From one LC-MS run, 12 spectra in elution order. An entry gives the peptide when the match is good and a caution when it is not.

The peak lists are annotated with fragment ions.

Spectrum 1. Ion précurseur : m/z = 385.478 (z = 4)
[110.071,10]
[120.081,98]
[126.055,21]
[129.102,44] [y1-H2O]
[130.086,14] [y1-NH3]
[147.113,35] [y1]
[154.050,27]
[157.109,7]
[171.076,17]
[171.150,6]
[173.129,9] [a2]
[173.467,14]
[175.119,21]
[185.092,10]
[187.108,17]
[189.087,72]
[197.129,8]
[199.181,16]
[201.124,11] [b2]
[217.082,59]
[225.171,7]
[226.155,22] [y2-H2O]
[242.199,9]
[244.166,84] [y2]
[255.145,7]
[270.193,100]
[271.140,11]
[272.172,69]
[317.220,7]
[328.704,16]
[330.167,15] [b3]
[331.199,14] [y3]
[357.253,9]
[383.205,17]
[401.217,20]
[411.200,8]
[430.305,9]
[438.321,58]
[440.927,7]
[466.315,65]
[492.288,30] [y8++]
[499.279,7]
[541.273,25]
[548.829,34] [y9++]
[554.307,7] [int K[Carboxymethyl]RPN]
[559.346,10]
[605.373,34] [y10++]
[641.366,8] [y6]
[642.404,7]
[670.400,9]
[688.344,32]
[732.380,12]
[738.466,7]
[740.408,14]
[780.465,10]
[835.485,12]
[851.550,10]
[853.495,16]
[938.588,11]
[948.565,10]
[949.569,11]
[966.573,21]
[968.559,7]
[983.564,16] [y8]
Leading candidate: ISELIK[Carboxymethyl]RPNVSPK
Match probability: 75%
Alternatives: none in contention

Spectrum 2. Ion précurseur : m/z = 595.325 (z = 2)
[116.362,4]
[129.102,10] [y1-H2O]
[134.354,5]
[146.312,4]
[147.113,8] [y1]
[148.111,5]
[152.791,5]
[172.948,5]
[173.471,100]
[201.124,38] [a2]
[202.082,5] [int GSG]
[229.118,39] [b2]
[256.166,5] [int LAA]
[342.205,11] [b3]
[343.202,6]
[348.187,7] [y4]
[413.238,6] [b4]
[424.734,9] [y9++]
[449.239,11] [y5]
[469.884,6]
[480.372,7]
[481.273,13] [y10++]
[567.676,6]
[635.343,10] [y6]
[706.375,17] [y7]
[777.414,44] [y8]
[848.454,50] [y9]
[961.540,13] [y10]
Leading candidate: DLLAAAK[Carboxymethyl]TGSGK
Match probability: 75%
Alternatives: none in contention

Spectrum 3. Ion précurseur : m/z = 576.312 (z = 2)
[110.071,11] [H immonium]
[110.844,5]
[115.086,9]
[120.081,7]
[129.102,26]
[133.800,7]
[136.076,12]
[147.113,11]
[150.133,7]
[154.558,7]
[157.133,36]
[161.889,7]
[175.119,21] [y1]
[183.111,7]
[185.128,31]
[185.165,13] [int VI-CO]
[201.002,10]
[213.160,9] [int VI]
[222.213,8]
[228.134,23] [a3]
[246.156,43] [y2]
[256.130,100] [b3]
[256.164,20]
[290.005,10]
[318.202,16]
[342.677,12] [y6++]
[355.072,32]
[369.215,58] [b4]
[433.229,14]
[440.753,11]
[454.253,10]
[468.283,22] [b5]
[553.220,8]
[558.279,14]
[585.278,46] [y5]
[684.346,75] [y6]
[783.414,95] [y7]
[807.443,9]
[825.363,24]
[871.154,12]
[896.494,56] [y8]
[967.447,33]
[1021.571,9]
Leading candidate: [Formyl]-GAVIVVSHDAR
Match probability: 85%
Alternatives: none in contention
Elemental formula: C49H82N16O16; Calculated mass: 1150.6095 Da; Share of listed intensity explained: 59%; Bond coverage: 6 of 10; Source protein: ATP-binding cassette sub-family F member 1 (ABCF1, Q8NE71); Protein positions: 790-800

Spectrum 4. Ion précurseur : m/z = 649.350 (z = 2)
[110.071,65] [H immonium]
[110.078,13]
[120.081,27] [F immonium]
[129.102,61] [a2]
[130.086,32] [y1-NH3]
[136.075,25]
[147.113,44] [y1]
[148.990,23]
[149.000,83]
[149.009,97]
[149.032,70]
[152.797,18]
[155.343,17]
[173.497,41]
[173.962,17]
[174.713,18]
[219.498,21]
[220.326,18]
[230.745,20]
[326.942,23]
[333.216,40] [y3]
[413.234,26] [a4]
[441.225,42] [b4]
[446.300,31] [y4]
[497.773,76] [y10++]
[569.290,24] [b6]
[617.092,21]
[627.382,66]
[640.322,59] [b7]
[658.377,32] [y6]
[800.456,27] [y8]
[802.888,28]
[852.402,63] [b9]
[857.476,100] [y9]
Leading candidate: VGFHGAAPDISVK
Match probability: 99%
Alternatives: none in contention
Elemental formula: C59H92N16O17; Calculated mass: 1296.6826 Da; Share of listed intensity explained: 55%; Bond coverage: 8 of 12; Source protein: Neuroblast differentiation-associated protein AHNAK (AHNAK, Q09666); Protein positions: 5532-5544; Specificity: one end was not made by the enzyme

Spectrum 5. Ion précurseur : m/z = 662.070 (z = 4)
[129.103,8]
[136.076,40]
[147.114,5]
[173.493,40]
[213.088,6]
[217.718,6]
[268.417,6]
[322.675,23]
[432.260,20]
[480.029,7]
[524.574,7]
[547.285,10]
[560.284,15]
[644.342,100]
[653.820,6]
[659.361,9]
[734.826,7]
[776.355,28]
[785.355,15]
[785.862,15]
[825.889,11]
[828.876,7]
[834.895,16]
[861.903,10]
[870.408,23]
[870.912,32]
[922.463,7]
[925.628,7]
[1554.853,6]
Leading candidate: no confident match

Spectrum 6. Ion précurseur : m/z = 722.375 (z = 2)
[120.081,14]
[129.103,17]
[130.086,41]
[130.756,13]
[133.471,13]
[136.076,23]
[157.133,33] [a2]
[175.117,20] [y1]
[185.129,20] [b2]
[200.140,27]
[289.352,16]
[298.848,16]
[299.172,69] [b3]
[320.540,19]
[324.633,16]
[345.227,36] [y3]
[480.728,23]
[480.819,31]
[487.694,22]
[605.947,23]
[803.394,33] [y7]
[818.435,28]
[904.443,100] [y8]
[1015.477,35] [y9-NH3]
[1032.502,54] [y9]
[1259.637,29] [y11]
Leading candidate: IANLQTDLS[Formyl]DGLR
Match probability: 85%
Alternatives: none in contention
Elemental formula: C60H102N18O23; Calculated mass: 1442.7365 Da; Share of listed intensity explained: 56%; Bond coverage: 7 of 12; Source protein: Filamin-A (FLNA, P21333); Protein positions: 64-76

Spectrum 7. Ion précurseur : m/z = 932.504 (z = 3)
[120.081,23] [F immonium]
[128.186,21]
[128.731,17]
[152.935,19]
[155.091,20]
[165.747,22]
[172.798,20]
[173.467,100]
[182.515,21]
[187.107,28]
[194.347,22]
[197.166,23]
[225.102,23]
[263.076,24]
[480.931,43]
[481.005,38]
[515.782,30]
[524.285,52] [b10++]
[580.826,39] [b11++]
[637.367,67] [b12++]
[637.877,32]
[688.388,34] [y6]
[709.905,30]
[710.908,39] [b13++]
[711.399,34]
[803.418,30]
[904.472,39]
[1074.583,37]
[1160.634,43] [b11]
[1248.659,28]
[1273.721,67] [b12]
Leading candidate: AIK[Carboxymethyl]GPHLANSILFQSSGLTNGIIEEK
Match probability: 35%
Alternatives: none in contention

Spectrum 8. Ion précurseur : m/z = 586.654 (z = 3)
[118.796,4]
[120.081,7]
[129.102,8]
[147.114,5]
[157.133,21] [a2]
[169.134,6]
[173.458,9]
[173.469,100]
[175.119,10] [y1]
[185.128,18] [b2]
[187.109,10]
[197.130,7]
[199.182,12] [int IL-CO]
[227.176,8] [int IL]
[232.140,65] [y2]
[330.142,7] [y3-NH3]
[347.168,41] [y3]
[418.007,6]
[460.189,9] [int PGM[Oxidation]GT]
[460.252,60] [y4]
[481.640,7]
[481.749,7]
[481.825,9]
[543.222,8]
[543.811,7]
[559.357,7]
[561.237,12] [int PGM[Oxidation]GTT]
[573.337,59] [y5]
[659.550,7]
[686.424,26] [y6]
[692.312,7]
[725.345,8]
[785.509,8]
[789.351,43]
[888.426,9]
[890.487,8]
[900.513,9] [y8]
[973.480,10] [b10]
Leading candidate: ALPGM[Oxidation]GTTIDVILIN[Deamidated]GR
Match probability: 98%
Alternatives: none in contention
Elemental formula: C76H132N20O25S; Calculated mass: 1756.9393 Da; Share of listed intensity explained: 55%; Bond coverage: 9 of 16; Source protein: Eukaryotic translation initiation factor 5B (EIF5B, O60841); Protein positions: 865-881

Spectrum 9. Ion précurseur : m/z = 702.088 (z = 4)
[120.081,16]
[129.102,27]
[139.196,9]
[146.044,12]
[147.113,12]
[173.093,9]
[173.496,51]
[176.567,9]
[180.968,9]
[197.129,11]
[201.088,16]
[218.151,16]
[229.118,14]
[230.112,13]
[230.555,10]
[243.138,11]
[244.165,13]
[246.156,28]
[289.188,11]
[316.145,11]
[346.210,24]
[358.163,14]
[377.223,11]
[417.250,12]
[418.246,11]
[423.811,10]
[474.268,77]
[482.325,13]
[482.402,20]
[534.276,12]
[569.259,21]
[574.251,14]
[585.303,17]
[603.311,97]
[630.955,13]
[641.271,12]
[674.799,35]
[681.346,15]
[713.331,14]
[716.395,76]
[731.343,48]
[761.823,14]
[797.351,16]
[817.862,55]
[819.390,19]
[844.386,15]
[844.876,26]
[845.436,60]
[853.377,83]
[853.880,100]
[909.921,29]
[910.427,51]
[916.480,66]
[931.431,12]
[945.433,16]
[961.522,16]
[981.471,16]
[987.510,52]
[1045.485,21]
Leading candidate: unassigned

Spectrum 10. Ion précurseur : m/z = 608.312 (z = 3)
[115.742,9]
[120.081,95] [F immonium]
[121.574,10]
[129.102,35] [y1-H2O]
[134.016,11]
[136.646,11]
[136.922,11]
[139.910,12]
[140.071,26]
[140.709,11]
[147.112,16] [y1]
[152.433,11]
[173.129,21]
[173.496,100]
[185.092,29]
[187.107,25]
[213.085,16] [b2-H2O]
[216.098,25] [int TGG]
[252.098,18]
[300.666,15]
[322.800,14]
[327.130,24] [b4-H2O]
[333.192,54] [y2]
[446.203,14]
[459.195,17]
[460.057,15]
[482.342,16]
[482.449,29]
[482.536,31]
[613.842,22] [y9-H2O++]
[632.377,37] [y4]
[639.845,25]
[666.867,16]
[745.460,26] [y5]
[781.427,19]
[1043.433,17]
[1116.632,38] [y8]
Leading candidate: ETGGFSQEELLK[Carboxymethyl]IWK
Match probability: 40%
Alternatives: none in contention

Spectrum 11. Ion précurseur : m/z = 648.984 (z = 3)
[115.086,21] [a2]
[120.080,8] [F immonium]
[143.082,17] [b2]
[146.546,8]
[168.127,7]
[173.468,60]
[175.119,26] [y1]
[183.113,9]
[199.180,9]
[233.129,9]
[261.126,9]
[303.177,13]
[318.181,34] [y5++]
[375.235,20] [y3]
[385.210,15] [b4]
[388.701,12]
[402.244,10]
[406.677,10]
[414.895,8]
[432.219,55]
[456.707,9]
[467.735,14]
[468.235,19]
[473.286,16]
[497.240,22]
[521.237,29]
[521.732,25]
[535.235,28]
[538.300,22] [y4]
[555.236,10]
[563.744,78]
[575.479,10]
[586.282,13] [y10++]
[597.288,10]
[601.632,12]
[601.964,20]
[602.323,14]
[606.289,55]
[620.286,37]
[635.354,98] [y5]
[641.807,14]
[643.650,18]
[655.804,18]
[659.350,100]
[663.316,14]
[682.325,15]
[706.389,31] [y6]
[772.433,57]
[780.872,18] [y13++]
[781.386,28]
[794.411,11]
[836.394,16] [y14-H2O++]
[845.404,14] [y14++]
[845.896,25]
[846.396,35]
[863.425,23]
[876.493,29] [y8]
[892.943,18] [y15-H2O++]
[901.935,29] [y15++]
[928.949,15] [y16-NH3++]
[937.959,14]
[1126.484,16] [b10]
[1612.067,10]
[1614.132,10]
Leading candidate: AALELFEQEGLAPYLSR and a calcium ion in place of two protons (+37.947 Da), position not fixed by the fragments
Match probability: 90%
Alternatives: none in contention
Source protein: Bifunctional ligase/repressor BirA (birA, P06709); Protein positions: 248-264

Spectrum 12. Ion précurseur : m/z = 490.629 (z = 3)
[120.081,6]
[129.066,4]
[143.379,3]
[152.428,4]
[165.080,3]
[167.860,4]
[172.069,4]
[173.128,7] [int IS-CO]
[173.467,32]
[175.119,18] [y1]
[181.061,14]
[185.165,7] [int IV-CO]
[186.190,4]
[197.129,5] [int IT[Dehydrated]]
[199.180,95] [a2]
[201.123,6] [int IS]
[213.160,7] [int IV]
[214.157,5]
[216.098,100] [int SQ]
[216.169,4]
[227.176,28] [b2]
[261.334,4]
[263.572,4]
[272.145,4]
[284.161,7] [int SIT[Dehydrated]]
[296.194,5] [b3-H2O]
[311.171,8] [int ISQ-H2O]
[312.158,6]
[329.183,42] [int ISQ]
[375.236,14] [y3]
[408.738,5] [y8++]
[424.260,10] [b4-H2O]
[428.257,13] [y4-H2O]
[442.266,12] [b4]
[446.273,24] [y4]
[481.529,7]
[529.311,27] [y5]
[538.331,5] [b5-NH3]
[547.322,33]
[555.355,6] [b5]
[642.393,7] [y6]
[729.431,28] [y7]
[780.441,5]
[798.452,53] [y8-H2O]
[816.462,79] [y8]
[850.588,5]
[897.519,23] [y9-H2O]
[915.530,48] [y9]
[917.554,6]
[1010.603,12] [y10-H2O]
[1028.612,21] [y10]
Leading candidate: LISQIVSSIT[Dehydrated]ASLR
Match probability: 65%
Alternatives: LISQIVSS[Dehydrated]ITASLR, 20%
The site of the modification is ambiguous.

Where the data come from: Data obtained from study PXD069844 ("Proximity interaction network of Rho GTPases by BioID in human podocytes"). organism=Homo sapiens. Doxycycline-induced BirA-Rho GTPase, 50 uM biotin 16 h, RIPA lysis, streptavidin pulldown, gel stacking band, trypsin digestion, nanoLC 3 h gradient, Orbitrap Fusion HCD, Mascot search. Experimental condition: material: immortalized podocytes, streptavidin pulldown. The protein sample was treated with trypsin for digestion. Run on Orbitrap Fusion.